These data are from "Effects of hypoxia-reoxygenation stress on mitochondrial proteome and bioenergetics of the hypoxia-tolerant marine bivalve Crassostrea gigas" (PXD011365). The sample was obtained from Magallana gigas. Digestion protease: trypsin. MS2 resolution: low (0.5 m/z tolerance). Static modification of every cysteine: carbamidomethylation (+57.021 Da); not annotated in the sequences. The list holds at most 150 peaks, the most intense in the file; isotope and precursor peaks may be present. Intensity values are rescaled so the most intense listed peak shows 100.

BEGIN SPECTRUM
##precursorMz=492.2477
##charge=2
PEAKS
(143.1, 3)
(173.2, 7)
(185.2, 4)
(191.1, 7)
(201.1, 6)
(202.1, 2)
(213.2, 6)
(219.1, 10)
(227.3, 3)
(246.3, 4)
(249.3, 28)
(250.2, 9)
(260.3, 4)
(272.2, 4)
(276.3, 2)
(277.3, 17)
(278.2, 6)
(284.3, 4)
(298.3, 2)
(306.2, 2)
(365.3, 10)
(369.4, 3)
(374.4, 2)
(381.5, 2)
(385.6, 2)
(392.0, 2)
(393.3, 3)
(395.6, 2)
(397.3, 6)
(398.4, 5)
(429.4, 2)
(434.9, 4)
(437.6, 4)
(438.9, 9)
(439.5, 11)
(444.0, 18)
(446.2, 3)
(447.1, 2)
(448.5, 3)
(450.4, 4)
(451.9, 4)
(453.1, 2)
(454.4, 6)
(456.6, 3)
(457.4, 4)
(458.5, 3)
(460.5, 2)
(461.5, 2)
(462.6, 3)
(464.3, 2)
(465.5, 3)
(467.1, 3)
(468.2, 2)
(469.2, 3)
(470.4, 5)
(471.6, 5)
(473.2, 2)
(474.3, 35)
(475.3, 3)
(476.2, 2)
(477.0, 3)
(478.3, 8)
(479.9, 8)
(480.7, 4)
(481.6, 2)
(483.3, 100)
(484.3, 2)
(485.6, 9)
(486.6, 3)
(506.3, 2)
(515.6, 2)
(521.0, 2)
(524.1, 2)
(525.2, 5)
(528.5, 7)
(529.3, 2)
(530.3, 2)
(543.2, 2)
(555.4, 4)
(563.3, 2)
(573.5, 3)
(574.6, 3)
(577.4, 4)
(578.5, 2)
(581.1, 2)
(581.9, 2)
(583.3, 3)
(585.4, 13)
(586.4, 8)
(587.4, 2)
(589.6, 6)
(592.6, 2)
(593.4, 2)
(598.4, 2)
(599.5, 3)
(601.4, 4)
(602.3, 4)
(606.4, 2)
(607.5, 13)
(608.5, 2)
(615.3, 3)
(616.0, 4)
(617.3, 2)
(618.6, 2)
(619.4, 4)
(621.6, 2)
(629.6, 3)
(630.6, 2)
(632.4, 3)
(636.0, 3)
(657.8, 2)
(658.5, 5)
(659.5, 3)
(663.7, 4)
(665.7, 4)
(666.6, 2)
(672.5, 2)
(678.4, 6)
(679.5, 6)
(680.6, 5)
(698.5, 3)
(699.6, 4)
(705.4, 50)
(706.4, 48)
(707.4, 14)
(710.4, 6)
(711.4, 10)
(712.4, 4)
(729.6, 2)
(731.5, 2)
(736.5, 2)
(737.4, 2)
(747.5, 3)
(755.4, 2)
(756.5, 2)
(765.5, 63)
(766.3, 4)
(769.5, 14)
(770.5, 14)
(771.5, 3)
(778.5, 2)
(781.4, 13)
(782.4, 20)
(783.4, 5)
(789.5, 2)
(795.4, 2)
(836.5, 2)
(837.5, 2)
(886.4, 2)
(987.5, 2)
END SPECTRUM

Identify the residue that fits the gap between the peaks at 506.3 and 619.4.
Here the gap is 113.1, a match for leucine or isoleucine (L/I) with its residue mass of 113.1.

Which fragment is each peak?
365.3 -> y3; 478.3 -> y4; 577.4 -> y5; 765.5 -> y7; 219.1 -> b2; 306.2 -> b3; 506.3 -> b5; 619.4 -> b6; 201.1 -> b2-H2O; 601.4 -> b6-H2O; 191.1 -> a2; 483.3 -> p-H2O 2+; 578.5 -> y5 M+1; 766.3 -> y7 M+1

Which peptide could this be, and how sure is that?
- SMSTVISMK, probability 0.99